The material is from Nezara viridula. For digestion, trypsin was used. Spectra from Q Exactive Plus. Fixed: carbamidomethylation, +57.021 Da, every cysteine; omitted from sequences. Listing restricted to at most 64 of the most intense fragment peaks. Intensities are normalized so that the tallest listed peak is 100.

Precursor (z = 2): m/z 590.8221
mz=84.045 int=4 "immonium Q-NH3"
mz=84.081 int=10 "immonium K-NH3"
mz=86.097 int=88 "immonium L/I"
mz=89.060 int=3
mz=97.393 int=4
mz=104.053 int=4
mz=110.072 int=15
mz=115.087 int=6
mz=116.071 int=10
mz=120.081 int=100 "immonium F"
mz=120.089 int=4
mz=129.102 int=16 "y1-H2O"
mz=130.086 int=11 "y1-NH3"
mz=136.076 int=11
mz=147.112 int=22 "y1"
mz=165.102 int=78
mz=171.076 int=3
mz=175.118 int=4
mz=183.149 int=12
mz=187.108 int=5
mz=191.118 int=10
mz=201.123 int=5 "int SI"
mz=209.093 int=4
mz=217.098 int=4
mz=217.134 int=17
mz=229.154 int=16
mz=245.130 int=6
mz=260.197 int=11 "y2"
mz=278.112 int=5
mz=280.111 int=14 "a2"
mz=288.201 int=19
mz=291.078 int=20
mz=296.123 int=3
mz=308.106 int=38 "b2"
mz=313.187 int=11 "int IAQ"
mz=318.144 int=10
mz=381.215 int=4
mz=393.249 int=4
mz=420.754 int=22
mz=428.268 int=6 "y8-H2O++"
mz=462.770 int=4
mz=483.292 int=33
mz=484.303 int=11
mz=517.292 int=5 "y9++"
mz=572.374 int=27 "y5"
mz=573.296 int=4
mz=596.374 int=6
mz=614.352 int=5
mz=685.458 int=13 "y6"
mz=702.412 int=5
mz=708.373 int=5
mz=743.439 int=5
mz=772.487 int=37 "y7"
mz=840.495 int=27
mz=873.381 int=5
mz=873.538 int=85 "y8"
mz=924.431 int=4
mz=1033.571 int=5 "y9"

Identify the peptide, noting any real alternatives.
FCTSIAQLIK (prob. 99%)

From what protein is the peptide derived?
Apolipophorin (NEZAVI_LOCUS2652, A0A9P0E3J0), residues 2543 to 2552.

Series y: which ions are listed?
y1, y2, y5, y6, y7, y8 and y9.

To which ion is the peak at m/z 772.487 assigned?
The peak at m/z 772.487 is assigned to y7, which represents the last 7 residues (SIAQLIK), charge 1+.

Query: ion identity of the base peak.
For m/z 120.081, the assignment is immonium F: the immonium ion of phenylalanine.